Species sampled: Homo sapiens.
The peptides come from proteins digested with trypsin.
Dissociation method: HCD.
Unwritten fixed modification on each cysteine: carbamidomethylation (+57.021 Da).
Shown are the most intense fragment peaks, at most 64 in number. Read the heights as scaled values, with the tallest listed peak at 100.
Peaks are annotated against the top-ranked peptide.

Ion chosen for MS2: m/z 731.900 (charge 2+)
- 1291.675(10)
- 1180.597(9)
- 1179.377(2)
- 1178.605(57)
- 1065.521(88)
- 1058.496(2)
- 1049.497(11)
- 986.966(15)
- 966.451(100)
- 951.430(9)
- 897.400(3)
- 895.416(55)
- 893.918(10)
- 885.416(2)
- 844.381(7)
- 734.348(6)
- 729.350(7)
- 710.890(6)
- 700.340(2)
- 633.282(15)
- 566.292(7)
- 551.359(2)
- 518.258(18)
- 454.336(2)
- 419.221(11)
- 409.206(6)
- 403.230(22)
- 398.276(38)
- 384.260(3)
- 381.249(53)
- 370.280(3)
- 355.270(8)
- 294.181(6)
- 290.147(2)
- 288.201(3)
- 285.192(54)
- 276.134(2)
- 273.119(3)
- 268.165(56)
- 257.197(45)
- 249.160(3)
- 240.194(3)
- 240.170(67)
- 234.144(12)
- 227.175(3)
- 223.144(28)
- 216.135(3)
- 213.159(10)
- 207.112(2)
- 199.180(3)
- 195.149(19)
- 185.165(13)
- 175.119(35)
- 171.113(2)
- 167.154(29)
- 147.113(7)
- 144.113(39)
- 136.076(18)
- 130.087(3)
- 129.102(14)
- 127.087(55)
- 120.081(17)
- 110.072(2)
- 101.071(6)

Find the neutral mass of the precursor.
1461.785 Da = 2 × (m/z − 1.00728).

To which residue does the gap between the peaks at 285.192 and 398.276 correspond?
The spacing comes out at 113.084. That corresponds to leucine or isoleucine (L/I), residue mass 113.084.

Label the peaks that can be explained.
966.451 is y8; 1065.521 is y9; 1178.605 is y10; 268.165 is b2-NH3; 895.416 is y7; 285.192 is b2; 381.249 is b3-NH3; 257.197 is a2; 144.113 is a1; 398.276 is b3; 175.119 is y1; 403.230 is y3; 518.258 is y4; 136.076 is immonium Y; 633.282 is y5; 185.165 is internal IV-CO; 213.159 is internal IV; 370.280 is a3; 199.180 is internal LI-CO; 273.119 is y2-NH3; 227.175 is internal LI; 551.359 is b5-NH3; 171.113 is internal VA; 290.147 is y2

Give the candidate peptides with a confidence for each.
(+43.01)-KLIVAYVDDLDR 0.95

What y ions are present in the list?
y1, y2, y3, y4, y5, y7, y8, y9 and y10.

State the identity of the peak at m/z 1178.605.
Assignment for m/z 1178.605: y10, i.e. the last 10 residues (IVAYVDDLDR), charge 1+.